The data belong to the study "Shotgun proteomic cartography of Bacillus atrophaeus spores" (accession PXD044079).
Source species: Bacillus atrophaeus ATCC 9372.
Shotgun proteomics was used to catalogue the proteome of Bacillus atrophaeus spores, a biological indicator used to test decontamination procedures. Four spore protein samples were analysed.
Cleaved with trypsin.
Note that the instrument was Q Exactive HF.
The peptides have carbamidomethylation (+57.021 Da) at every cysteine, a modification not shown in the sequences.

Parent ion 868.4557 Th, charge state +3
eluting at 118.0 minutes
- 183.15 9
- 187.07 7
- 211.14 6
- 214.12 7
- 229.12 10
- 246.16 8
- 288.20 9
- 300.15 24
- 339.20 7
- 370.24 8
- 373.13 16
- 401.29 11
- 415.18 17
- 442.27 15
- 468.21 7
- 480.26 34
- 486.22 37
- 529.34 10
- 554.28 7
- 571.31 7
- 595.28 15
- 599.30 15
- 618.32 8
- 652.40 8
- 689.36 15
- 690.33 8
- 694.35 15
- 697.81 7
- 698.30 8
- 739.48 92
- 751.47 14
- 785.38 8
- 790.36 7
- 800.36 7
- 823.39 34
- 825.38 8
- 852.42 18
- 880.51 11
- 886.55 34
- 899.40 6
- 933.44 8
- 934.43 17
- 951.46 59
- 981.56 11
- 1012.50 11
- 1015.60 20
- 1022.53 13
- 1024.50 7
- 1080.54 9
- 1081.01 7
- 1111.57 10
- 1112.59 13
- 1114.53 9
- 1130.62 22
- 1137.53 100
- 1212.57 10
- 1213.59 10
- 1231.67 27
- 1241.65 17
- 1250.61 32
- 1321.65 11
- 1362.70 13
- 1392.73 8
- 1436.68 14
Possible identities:
1) KEIAPIVETMEMTDEFPLQLIR (confident)
Modifications: none | Formula: C116H191N27O36S2 | Theoretical neutral mass: 2602.3386 Da | Intensity explained: 33% | From protein: Short chain acyl-CoA dehydrogenase (BATR1942_10380, A0ABN3ZBW4) | Residues: 20-41 | Organism: Bacillus atrophaeus | Neutral mass: 2602.345 Da | Stretches of unproven order: K1-A4, P5-I6, P17-L18, I21-R22
Peak annotations:
ion	m/z
y6	739.48
y7	886.55
y10	1231.67
y9	1130.62
y8	1015.60
b11	1241.65
b4	442.27
b7	751.47
b10	1112.59
y11	1362.70
y3	401.29
b8	880.51
b9	981.56
y4	529.34
y2	288.20
b6	652.40
y6++	370.24
internal PLQ	339.20
y17-NH3++	1024.50
Looks chimeric with: ADIDALWQEVDGTFR (2+, m/z 868.42): b2 187.07, b3 300.15, b4 415.18, y4 480.26, b5 486.22, y5 595.28, b6 599.30, y6 694.35, b7 785.38, y7 823.39, y8 951.46, y9 1137.53, y10 1250.61, y11 1321.65, y12 1436.68